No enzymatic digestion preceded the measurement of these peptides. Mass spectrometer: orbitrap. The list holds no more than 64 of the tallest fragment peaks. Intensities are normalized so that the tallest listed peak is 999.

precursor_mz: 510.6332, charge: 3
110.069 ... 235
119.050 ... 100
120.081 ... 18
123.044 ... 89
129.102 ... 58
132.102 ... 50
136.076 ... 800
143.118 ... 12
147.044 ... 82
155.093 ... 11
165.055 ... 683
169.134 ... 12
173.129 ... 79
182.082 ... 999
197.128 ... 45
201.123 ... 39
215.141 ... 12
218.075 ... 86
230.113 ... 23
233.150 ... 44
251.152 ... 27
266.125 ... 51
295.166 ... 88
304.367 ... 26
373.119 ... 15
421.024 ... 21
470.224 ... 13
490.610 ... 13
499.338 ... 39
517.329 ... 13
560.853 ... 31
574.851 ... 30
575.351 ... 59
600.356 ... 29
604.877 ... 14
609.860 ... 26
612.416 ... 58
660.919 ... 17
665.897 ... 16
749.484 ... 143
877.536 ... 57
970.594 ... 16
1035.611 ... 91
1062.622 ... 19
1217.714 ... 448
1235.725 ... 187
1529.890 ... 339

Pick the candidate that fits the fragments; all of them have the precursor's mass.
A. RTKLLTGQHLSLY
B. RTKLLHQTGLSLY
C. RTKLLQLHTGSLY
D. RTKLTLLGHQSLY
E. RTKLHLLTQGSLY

B - RTKLLHQTGLSLY. Per candidate, the matched b and y ions number 7 for A, 9 for B, 6 for C, 5 for D and 6 for E.

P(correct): 99%
Peak labels: 182.082 (y1), 136.076 (Y immonium), 1217.714 (b11-H2O), 1529.890 (p), 110.069 (H immonium), 1235.725 (b11), 749.484 (b6), 1035.611 (b9), 295.166 (y2), 173.129 (int. LS-CO), 612.416 (b5), 877.536 (b7), 266.125 (int. HQ), 499.338 (b4), 201.123 (int. LS), 574.851 (b10^2), 251.152 (int. LH), 609.860 (b11-NH3^2), 230.113 (int. QT), 665.897 (b12-H2O^2)